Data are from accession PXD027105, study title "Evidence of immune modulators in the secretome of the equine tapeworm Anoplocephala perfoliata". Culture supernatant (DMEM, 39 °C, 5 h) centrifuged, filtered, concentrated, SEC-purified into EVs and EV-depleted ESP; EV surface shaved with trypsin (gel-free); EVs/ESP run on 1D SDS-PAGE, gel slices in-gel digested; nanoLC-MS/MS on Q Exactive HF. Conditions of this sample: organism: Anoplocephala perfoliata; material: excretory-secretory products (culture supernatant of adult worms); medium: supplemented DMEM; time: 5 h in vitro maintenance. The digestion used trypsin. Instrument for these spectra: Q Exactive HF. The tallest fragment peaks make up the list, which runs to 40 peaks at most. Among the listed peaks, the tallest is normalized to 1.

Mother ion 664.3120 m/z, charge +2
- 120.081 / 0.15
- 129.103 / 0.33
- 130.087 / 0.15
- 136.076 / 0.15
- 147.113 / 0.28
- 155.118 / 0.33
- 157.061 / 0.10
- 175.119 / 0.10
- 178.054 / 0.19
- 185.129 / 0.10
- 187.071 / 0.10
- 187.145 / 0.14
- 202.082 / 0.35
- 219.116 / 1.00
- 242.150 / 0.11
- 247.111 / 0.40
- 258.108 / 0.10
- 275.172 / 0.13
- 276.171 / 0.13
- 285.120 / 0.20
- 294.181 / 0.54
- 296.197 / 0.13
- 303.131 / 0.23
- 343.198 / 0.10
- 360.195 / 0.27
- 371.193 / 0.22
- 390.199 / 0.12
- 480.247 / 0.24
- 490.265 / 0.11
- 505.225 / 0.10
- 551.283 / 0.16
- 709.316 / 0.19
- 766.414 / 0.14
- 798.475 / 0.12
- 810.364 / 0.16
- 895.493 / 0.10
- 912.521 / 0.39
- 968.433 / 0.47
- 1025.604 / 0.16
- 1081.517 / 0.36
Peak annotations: [(219.116, "a2"), (968.433, "y10"), (247.111, "b2"), (1081.517, "y11"), (129.103, "y1-H2O"), (147.113, "y1"), (360.195, "b3"), (709.316, "y7"), (810.364, "y8"), (120.081, "imm. F"), (130.087, "y1-NH3"), (296.197, "b3-CH4SO"), (275.172, "y3"), (390.199, "y4"), (505.225, "y5"), (187.071, "internal DA")]
Putative peptide: M(+15.99)VIGTTGFDDAGK
Reliability: 99%
Monoisotopic mass: 1326.6126 Da; Precursor mass error: -2.3 ppm